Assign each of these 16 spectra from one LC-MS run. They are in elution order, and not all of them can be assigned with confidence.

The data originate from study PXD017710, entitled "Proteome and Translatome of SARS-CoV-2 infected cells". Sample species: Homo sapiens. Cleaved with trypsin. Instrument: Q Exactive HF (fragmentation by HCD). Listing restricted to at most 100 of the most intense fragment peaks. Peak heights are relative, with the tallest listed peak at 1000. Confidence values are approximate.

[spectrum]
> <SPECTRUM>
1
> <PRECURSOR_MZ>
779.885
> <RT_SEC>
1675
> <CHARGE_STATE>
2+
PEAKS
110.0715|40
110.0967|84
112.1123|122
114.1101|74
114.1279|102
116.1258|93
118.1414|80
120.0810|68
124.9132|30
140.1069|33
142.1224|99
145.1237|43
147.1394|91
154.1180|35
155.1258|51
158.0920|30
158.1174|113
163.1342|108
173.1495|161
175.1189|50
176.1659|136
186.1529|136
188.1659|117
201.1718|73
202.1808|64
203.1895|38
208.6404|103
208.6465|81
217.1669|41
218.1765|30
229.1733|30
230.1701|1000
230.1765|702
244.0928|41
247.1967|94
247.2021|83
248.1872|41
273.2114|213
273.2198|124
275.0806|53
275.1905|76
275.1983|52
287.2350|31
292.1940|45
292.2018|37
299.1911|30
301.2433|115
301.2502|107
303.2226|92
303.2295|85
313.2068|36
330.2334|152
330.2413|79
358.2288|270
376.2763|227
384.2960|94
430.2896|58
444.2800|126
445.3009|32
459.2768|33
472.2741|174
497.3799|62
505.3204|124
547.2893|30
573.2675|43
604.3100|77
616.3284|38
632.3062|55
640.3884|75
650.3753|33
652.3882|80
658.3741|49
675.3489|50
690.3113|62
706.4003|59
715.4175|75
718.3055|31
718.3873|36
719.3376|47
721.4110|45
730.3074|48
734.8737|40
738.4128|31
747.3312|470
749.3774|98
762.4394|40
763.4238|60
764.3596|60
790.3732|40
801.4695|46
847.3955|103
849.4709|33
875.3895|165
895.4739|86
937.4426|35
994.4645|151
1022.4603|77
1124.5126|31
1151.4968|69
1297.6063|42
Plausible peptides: unknown

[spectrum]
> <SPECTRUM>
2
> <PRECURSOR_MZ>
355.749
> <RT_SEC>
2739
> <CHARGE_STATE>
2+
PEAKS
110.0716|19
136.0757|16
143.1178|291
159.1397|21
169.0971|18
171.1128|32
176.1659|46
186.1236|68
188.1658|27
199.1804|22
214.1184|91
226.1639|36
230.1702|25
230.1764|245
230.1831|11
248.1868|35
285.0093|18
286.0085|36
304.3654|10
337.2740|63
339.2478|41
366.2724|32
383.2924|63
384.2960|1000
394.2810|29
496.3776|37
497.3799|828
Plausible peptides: unknown

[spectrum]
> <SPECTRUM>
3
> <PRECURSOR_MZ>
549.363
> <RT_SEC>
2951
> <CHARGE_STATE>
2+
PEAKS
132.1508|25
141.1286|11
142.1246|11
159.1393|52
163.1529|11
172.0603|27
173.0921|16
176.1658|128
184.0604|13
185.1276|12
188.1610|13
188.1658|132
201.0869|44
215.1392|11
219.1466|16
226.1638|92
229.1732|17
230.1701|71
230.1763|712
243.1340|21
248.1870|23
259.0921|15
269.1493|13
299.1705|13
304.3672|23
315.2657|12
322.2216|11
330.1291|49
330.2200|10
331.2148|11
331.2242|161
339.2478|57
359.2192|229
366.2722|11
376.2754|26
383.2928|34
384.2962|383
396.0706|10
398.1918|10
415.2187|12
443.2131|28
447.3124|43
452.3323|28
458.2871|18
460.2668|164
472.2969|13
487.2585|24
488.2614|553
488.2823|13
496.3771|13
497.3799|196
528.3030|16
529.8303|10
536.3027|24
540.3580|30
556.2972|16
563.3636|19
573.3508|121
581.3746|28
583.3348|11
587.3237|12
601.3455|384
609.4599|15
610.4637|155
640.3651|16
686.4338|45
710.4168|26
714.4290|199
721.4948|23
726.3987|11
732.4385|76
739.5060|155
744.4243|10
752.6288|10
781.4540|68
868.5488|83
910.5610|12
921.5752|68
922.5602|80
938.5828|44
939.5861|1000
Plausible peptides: no reliable match

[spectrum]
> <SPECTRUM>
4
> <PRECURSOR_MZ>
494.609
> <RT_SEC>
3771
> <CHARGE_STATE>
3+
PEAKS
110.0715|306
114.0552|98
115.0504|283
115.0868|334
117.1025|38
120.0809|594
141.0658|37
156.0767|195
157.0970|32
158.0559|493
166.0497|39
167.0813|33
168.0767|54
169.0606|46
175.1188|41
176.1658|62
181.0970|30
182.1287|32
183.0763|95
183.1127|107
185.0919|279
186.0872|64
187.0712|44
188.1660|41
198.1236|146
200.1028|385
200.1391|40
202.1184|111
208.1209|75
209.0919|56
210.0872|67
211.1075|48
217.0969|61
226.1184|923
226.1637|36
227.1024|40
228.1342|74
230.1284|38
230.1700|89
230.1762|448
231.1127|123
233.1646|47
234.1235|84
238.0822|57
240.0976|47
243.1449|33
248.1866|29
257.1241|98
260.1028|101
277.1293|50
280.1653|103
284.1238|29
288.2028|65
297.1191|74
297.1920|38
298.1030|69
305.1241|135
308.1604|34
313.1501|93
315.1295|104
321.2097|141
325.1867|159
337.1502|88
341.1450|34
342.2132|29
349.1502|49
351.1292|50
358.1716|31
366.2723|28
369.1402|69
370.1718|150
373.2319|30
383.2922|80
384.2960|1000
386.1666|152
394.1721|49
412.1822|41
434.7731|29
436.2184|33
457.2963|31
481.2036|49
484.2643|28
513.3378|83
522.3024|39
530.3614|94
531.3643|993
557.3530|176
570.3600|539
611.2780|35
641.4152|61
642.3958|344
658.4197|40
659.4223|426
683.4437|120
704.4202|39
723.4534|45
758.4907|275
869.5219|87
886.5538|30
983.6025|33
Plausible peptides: not identified

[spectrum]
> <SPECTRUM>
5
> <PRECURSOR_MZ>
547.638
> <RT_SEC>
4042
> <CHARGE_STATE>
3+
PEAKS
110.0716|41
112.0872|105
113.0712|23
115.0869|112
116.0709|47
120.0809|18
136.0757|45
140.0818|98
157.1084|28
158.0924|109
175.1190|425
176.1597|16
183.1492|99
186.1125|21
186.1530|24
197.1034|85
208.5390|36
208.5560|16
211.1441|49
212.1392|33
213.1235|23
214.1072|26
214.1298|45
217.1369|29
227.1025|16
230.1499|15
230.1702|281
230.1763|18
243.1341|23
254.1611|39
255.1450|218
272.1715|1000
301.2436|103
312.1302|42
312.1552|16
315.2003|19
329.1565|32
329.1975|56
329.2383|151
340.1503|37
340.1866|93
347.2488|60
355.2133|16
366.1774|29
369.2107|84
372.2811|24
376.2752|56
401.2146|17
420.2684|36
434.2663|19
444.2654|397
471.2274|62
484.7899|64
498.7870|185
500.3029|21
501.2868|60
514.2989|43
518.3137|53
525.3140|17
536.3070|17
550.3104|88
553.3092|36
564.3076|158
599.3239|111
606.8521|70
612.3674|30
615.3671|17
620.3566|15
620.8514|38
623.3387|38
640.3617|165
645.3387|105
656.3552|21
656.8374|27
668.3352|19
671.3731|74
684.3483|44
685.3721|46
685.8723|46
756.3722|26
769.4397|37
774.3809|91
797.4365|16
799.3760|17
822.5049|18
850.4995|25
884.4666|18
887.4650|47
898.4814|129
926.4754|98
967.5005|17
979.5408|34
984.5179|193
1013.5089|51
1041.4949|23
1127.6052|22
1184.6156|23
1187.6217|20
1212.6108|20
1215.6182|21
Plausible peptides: unassigned

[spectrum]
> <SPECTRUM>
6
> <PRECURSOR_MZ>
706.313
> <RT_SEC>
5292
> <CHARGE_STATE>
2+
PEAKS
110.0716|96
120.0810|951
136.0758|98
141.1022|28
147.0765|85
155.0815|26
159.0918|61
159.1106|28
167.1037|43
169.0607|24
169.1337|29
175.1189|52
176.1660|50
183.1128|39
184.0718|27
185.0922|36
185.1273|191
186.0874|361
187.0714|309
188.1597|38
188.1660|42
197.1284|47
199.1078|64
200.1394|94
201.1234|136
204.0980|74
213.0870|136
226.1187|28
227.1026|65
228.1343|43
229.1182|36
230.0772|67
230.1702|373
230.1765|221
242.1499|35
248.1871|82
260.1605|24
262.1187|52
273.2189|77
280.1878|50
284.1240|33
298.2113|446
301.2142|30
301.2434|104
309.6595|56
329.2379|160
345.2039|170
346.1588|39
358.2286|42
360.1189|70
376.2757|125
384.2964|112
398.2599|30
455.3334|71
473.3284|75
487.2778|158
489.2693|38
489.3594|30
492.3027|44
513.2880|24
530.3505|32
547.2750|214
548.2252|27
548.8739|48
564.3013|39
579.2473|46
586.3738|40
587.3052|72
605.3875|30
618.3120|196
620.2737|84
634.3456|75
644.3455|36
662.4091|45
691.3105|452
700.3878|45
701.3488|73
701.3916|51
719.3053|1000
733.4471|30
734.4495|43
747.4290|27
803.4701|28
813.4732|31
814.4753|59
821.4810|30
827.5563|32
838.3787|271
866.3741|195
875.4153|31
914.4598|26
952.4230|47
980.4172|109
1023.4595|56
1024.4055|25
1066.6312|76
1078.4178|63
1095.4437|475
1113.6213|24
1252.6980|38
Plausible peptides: unknown

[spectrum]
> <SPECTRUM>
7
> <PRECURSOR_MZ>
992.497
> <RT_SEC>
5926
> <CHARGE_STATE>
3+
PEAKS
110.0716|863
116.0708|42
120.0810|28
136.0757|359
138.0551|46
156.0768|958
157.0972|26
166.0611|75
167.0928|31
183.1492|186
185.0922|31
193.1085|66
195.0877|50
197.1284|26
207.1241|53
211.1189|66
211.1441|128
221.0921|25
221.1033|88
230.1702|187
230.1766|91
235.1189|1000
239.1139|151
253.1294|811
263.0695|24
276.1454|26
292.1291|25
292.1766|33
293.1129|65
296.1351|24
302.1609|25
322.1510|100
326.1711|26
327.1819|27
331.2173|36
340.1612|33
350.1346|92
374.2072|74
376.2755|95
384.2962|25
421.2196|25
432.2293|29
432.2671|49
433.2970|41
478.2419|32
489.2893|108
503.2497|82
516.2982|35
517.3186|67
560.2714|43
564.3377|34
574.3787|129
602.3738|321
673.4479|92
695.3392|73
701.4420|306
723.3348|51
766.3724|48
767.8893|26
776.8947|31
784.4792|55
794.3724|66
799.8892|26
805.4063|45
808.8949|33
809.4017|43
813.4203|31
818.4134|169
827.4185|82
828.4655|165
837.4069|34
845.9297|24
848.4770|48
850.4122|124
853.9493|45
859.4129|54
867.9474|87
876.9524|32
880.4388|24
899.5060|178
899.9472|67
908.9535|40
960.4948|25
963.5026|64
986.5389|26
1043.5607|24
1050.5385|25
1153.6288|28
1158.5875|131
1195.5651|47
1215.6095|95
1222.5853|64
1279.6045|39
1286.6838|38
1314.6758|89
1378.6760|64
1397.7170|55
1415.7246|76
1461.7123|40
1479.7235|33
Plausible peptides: {"[TMT6plex]-SLSPVDPVEPISNSEPSMNSDMGK[TMT6plex]": "60%"}
Assigned peaks: cleaved tag = 230.1702; b6 = 828.4655; y1 = 376.2755; b3 = 517.3186; y9 = 1195.5651; y2 = 433.2970; y3 = 564.3377; b9 = 1153.6288; y6 = 880.4388

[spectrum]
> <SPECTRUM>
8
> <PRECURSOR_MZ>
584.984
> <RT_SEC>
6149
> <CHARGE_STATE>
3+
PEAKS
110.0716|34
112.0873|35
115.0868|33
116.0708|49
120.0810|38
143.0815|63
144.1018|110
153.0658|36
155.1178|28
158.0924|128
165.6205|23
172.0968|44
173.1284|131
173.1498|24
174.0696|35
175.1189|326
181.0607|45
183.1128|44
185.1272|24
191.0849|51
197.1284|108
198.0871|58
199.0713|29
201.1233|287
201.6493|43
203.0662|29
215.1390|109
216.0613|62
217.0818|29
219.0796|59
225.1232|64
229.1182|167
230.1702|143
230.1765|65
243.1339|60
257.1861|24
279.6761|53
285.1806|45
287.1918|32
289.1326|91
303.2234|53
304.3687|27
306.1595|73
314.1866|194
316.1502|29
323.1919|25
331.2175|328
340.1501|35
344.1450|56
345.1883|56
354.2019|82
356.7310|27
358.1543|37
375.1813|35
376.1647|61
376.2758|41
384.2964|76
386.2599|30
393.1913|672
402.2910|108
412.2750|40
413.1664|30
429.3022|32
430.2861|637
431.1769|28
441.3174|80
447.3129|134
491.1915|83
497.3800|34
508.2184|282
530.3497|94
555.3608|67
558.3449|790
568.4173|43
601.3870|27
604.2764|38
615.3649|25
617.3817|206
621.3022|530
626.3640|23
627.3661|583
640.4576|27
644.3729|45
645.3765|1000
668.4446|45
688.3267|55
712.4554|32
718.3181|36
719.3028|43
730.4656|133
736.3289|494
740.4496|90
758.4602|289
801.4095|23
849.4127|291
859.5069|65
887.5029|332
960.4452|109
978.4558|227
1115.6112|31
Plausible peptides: unassigned

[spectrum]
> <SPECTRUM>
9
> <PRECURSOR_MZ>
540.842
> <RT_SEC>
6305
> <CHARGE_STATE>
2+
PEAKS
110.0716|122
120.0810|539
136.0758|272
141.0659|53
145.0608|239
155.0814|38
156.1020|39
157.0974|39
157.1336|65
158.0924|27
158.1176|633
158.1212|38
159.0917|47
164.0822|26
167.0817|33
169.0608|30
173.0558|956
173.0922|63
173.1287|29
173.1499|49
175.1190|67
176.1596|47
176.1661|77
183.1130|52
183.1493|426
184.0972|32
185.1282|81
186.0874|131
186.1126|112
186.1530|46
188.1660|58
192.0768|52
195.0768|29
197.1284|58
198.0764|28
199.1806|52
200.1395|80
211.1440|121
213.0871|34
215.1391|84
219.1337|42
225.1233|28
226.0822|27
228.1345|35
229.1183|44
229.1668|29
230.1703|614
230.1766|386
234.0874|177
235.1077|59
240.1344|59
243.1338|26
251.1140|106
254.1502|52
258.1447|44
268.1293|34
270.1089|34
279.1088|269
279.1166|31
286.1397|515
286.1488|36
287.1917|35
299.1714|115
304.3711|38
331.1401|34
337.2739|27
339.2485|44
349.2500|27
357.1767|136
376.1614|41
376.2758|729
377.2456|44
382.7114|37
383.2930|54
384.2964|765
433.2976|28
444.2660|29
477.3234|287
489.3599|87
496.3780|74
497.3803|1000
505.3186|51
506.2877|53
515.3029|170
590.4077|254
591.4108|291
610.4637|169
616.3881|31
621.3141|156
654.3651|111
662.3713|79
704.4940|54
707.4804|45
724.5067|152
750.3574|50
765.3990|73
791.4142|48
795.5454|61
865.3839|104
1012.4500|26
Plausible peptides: unassigned

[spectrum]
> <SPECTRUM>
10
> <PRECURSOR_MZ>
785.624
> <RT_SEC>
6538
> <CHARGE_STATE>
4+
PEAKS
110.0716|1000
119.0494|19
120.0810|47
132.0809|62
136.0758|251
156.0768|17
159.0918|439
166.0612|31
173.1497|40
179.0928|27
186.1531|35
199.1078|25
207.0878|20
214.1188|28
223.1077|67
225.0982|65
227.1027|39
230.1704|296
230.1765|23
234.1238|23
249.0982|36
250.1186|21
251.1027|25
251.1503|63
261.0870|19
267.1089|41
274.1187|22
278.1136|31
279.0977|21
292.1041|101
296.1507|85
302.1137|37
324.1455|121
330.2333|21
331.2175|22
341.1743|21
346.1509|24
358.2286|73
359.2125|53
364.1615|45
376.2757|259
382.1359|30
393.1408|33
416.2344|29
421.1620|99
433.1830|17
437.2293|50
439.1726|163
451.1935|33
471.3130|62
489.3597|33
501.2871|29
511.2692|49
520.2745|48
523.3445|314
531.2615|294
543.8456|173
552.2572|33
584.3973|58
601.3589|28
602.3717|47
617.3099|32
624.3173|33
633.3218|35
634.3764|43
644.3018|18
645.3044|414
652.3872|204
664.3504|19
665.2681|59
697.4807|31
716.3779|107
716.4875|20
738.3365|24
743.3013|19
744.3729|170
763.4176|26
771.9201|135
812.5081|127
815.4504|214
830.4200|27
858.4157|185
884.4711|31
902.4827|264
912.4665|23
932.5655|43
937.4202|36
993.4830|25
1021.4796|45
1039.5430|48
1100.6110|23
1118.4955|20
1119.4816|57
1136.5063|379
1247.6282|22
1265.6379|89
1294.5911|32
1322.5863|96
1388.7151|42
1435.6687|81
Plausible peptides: no reliable match

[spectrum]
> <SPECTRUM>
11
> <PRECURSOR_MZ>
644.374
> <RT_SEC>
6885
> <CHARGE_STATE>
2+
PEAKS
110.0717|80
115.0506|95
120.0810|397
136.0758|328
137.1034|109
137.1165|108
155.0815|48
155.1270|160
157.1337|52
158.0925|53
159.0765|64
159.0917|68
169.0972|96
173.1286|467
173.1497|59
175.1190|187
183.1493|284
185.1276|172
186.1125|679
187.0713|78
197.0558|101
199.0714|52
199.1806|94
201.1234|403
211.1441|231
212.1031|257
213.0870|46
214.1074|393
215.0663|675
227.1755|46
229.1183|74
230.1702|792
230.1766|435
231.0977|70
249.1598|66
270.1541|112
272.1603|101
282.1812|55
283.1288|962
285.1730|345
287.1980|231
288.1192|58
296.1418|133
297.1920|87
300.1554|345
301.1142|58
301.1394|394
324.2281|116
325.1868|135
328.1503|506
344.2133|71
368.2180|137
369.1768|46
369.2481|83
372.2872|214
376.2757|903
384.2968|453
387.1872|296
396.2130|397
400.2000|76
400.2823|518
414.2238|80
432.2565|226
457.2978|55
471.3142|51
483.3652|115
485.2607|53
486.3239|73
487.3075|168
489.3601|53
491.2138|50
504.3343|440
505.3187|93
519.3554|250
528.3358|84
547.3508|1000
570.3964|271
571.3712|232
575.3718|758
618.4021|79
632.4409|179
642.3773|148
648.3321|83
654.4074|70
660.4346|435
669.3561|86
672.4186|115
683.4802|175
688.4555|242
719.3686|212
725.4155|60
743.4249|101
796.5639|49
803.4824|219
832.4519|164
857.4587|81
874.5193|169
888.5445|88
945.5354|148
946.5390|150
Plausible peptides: not identified

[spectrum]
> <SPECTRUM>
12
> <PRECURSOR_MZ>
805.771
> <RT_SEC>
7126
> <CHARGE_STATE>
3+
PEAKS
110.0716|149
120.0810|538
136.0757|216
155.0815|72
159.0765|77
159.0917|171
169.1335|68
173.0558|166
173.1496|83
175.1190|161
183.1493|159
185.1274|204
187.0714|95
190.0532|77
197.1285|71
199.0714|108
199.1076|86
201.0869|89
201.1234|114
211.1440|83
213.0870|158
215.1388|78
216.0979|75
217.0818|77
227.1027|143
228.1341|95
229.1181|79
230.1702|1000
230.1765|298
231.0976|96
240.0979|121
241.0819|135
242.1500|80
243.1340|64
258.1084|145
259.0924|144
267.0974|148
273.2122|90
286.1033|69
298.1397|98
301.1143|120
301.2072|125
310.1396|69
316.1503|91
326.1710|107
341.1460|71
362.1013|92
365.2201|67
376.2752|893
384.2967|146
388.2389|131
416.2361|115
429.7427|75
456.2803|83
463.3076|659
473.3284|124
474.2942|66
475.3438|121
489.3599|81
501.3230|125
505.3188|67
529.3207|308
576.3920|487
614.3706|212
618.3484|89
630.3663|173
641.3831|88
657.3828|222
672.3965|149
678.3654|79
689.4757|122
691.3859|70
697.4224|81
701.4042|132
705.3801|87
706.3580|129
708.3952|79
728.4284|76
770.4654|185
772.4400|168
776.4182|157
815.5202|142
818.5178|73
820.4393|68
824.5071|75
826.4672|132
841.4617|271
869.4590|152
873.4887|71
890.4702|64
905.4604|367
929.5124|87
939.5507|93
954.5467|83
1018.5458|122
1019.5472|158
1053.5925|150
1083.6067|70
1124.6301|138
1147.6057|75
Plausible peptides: no reliable match

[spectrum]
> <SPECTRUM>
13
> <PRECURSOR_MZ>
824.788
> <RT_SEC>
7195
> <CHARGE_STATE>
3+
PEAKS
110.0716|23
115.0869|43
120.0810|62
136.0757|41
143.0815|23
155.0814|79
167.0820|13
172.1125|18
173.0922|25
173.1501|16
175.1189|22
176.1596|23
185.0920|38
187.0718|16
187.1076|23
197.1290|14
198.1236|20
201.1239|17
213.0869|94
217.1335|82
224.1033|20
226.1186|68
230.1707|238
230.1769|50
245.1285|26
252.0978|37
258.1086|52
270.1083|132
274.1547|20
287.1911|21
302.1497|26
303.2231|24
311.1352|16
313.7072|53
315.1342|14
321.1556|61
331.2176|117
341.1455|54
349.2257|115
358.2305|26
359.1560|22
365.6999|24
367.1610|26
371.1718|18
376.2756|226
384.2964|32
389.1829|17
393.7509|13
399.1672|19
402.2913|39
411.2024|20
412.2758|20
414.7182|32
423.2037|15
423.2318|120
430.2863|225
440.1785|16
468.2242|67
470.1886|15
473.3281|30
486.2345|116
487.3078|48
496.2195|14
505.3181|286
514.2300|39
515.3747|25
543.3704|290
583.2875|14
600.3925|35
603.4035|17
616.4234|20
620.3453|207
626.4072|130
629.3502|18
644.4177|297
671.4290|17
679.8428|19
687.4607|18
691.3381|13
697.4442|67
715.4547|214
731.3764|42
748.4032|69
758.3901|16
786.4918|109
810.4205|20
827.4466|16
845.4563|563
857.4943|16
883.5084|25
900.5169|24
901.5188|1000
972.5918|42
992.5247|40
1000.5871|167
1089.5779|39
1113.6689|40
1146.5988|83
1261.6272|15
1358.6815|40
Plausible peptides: not identified

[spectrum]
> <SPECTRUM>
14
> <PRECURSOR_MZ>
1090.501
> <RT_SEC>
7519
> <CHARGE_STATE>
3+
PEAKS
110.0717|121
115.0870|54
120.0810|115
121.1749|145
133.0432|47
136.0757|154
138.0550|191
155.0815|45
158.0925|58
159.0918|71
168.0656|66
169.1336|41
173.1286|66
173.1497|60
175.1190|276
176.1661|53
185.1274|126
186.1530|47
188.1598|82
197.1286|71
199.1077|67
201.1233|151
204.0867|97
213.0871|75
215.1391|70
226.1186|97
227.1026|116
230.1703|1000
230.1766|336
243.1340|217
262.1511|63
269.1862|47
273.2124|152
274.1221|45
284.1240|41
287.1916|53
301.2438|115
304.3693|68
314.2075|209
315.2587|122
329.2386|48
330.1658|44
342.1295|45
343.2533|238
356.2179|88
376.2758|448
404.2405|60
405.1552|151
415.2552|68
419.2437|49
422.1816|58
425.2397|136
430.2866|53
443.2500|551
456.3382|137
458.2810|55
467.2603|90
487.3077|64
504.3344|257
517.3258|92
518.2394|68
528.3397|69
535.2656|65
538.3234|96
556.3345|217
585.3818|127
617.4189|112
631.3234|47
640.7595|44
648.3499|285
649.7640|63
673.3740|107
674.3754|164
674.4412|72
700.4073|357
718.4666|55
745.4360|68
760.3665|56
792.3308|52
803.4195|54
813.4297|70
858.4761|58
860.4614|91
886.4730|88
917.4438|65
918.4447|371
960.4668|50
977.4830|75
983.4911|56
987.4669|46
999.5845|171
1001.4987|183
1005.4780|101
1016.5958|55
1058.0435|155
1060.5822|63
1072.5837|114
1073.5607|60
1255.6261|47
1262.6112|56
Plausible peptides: no confident match

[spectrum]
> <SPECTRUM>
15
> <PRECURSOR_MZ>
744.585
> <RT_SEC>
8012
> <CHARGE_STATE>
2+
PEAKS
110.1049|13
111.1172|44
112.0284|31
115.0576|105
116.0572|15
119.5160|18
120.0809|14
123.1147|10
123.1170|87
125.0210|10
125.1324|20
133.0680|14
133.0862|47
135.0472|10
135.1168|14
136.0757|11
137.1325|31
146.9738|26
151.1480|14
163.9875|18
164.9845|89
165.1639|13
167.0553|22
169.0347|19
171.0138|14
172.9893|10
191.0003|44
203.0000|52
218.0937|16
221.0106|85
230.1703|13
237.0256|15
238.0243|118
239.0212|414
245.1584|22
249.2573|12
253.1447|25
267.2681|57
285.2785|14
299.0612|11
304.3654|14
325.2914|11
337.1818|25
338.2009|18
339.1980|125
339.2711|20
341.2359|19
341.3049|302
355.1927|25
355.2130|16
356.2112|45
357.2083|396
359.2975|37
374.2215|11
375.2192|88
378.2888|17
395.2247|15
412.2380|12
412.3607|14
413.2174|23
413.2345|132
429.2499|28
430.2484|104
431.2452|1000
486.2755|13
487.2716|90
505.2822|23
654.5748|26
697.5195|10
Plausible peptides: no reliable match

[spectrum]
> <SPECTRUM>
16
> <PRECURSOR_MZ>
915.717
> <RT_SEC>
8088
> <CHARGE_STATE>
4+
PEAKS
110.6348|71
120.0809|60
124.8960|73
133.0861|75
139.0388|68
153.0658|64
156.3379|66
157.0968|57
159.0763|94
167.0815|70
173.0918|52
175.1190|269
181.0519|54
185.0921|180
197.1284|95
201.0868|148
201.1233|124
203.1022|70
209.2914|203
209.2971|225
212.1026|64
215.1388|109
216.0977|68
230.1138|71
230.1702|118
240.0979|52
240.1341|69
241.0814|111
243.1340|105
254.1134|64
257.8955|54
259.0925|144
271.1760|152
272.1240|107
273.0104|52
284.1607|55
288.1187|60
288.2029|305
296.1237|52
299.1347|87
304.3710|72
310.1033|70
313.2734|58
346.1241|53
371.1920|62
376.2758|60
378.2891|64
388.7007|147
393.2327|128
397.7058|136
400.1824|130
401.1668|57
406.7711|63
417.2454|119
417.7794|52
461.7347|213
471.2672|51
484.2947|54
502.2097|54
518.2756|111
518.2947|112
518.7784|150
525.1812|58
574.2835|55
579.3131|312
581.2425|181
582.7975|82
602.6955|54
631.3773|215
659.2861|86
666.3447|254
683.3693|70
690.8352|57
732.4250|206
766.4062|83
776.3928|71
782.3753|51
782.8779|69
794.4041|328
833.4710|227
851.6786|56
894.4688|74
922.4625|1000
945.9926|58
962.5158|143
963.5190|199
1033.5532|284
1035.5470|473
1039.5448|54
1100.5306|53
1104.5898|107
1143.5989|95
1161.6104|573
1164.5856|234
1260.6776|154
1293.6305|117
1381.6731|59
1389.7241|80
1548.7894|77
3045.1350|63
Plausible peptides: not identified